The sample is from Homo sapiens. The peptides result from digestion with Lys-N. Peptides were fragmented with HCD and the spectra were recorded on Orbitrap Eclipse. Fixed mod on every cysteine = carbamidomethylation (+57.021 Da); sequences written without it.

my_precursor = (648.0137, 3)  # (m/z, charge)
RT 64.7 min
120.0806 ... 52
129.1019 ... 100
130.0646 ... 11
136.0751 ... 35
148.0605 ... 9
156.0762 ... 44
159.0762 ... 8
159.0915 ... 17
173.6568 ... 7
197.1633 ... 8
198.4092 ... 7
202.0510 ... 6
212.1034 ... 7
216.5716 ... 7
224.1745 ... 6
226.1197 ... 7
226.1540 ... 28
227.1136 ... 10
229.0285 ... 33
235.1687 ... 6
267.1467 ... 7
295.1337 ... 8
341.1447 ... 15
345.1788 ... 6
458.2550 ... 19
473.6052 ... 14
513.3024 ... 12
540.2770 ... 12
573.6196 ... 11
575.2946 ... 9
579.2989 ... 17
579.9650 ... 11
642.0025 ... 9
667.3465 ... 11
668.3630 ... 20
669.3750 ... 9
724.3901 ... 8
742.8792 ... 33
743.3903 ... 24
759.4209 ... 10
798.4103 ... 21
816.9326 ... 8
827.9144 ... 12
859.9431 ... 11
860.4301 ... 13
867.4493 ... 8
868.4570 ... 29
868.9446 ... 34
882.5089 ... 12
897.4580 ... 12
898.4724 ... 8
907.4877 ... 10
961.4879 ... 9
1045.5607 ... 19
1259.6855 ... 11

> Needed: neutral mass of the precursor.
The expression (m/z − 1.00728) × 3 evaluates to 1941.019 Da.

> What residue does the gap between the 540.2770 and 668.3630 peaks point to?
Measured gap 128.0860 versus residue mass 128.0950: a match to lysine (K).

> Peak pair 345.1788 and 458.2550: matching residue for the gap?
Observed difference: 113.0762. Matching residue: leucine or isoleucine (L/I). Residue mass: 113.0841.

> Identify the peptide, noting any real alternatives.
KSELPQDVYTIKALEAH
Confidence: confident, 99%

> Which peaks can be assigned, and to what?
156.0762 → y1
227.1136 → y2
540.2770 → y5
668.3630 → y6
882.5089 → y8
1045.5607 → y9
1259.6855 → y11
742.8792 → y13^2
907.4877 → y16^2
345.1788 → b3
458.2550 → b4
798.4103 → b7
897.4580 → b8
226.1197 → y4-18^2
898.4724 → y16-18^2
642.0025 → precursor-18^3
341.1447 → int PQD
136.0751 → Imm-Y

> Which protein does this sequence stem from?
Serine/threonine-protein phosphatase 2A 56 kDa regulatory subunit delta isoform (PPP2R5D, Q14738), residues 572 to 588.

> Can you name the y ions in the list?
y1, y2, y5, y6, y8, y9, y11, y13 and y16.

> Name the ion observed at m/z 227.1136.
Peak m/z 227.1136 -> y2: the last 2 residues (AH), charge 1+.